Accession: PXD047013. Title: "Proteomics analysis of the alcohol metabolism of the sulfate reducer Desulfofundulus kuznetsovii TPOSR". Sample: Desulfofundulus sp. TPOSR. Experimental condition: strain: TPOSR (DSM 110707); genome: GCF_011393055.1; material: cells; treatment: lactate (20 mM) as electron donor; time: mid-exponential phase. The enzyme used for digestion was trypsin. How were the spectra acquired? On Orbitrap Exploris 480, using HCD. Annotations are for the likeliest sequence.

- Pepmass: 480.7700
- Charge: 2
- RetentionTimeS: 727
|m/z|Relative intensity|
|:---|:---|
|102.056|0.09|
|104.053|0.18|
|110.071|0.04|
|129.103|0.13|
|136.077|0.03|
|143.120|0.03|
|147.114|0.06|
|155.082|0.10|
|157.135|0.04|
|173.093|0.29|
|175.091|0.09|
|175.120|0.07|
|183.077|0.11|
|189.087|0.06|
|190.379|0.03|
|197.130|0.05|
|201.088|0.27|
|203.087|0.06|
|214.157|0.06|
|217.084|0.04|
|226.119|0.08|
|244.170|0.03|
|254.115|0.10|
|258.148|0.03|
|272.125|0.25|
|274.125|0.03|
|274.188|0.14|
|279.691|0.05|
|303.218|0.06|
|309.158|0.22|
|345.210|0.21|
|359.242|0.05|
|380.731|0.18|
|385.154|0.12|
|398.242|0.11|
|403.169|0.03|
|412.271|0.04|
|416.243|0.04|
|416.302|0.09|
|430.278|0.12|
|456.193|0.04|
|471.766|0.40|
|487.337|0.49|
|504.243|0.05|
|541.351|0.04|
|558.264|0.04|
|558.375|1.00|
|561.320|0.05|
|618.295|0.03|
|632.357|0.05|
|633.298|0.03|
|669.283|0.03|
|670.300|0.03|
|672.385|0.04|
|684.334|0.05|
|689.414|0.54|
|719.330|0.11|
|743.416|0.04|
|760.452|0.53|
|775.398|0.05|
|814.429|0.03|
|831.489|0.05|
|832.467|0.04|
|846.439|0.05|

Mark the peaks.
102.056 → a1
104.053 → immonium M
129.103 → y1-H2O
147.114 → y1
173.093 → a2
175.091 → internal-AM-CO
183.077 → b2-H2O
201.088 → b2
203.087 → internal-AM
244.170 → y4(2+)
254.115 → b3-H2O
272.125 → b3
274.125 → internal-AAM
279.691 → y5(2+)
303.218 → y2
345.210 → y6(2+)
380.731 → y7(2+)
385.154 → b4-H2O
403.169 → b4
412.271 → internal-AAIR
416.302 → y3
456.193 → b5-H2O
471.766 → prec-H2O(2+)
487.337 → y4
541.351 → y5-NH3
558.375 → y5
672.385 → y6-NH3
689.414 → y6
760.452 → y7
814.429 → b8
831.489 → y8

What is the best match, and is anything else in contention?
EAAMAAIRK (0.99)

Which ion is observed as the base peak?
The ion y5 accounts for m/z 558.375: the last 5 residues (AAIRK), charge 1+.

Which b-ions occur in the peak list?
b2, b3, b4 and b8.

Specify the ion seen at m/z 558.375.
mz=558.375; ion=y5; description=the last 5 residues (AAIRK), charge 1+

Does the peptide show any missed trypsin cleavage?
Total missed: 1 (after R8).